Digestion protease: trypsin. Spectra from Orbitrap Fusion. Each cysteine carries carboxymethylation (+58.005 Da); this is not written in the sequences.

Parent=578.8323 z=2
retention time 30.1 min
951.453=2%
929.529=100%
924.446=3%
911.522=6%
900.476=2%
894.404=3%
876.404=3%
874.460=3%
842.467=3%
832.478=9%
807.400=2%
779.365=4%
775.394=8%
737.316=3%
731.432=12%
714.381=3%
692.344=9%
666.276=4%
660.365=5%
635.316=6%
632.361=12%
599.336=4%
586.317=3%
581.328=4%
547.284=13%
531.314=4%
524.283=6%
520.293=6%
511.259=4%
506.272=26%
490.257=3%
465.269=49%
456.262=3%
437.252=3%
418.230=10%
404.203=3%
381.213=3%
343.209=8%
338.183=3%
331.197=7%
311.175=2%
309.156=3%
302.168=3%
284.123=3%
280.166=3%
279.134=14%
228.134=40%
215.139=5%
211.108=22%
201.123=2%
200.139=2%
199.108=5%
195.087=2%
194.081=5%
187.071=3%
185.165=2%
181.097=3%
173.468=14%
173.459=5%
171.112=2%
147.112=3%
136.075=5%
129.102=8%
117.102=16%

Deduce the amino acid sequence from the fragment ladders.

Charge 2+ and m/z 578.8323 put the neutral mass of the precursor at 1155.650 Da.

y series, read from the C-terminus, beginning at water plus a proton (19.018):
y1 147.112: +128.094 = K
y3 331.197: +184.085 = a gap that could be P + S
y4 418.230: +87.033 = S
y5 531.314: +113.084 = L/I
y6 632.361: +101.047 = T
y7 731.432: +99.071 = V
y8 832.478: +101.046 = T
y9 929.529: +97.051 = P
Last y -> MH+ (whole peptide): 227.13 = a gap that could be A + R, or L/I + N, or Q + V

Putting the steps together: [227.13]PTVTLS[184.085]K. This is not a full sequence. Mass does not tell L from I, so L stands for either.

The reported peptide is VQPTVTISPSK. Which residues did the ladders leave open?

The gap of 227.13 is VQ, calculated 227.127.
The gap of 184.085 is PS, calculated 184.085.
Whole peptide: calculated 1155.650 Da, measured 1155.650.

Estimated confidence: 0.99
Peak labels: 147.112: y1; 331.197: y3; 418.230: y4; 531.314: y5; 632.361: y6; 731.432: y7; 832.478: y8; 929.529: y9; 465.269: y9^2; 228.134: b2; 129.102: y1-18; 911.522: y9-18; 456.262: y9-18^2; 520.293: y10-18^2; 211.108: b2-17; 200.139: a2; 171.112: int(PT-28); 181.097: int(PT-18); 199.108: int(PT); 201.123: int(TV); 215.139: int(TI); 599.336: int(PTVTIS)